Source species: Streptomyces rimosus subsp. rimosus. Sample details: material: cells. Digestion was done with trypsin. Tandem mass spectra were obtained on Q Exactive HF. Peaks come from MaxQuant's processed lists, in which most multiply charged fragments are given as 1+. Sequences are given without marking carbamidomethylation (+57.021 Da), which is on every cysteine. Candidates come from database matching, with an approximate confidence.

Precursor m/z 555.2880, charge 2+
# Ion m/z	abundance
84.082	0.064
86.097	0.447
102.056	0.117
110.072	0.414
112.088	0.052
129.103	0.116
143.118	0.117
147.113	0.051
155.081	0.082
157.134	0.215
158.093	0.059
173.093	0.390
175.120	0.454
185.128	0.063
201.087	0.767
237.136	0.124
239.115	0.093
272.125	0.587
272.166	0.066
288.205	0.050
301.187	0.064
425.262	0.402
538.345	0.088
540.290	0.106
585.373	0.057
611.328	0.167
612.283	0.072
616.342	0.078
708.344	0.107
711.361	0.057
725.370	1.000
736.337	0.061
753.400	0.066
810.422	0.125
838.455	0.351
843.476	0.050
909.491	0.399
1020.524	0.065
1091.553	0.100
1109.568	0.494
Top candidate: AEAINADHIR
Assignment confidence: confident
Runners-up: none close
Elemental formula: C46H76N16O16
Explained intensity: 81%
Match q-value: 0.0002
Protein: Glutamate--tRNA ligase (gltX, A0ABY3YZH6)
Protein's organism: Streptomyces rimosus
Neutral mass: 1108.561 Da
Residues the ladder does not order: A1-E2
Peak annotations: 86.10 (Imm-L/I), 102.06 (Imm-E), 110.07 (Imm-H), 112.09 (Imm-R-NH3), 157.13 (int(AI-CO)), 158.09 (y1-NH3), 173.09 (a2), 175.12 (y1), 185.13 (int(AI)), 201.09 (b2), 272.13 (b3), 288.21 (y2), 425.26 (y3), 540.29 (y4), 611.33 (y5), 708.34 (y6-NH3), 725.37 (y6), 838.46 (y7), 909.49 (y8), 1020.52 (y9-H2O), 1109.57 (precursor)